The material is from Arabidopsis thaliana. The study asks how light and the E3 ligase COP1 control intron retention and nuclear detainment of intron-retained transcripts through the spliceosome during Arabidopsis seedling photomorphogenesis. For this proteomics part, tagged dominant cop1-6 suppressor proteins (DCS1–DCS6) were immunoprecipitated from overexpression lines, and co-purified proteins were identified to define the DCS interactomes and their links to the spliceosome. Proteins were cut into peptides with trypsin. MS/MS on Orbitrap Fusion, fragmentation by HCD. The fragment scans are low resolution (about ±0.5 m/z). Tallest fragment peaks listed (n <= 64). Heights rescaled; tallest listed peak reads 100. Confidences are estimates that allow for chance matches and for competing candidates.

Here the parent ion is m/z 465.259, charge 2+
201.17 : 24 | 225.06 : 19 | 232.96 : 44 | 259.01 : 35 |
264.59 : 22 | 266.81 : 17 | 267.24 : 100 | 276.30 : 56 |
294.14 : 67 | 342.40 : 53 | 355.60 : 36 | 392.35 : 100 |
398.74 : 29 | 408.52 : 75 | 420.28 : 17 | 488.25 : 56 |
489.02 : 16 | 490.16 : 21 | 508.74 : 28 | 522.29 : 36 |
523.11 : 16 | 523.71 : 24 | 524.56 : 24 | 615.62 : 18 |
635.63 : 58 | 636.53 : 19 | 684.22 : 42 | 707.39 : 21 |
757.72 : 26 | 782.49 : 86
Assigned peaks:
a2+	267.24
y2-H2O+	276.30
y2+	294.14
b3+	408.52
y4+	522.29
y4+ isotope	523.11
y5+	635.63
y6+	782.49
Top hit: FFLDLFK
Match confidence: high, 98%
Mods: none
Elemental formula: C49H68N8O10
Calculated mass: 928.5058 Da
Cleavages seen: 4 of 6
Neutral mass: 928.503 Da